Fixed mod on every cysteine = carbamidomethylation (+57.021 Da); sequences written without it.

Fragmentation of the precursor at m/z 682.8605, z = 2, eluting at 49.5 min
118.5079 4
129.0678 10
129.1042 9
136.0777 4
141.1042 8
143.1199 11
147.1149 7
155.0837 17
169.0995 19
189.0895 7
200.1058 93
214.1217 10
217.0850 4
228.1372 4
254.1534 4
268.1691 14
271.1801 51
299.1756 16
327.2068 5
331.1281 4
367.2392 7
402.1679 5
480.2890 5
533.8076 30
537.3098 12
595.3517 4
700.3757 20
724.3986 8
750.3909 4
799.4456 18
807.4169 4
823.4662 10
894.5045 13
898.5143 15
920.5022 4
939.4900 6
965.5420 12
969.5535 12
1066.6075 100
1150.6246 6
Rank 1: KAFYSMLDVYK (confidence 60%); QAMQRTM(ox)RAGAK (confidence 5%)
More than one sequence is compatible with the scan.
Marked peaks for the leading candidate: 136.08: imm Y | 147.11: y1 | 750.39: y6-H2O

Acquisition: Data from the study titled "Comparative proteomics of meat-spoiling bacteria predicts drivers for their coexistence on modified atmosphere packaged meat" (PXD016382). Sample conditions: material: bacterial cells; medium: meat simulation medium; time: exponential growth phase. Enzyme used for proteolysis: trypsin. Spectra were acquired by HCD fragmentation; the instrument was Q Exactive HF-X.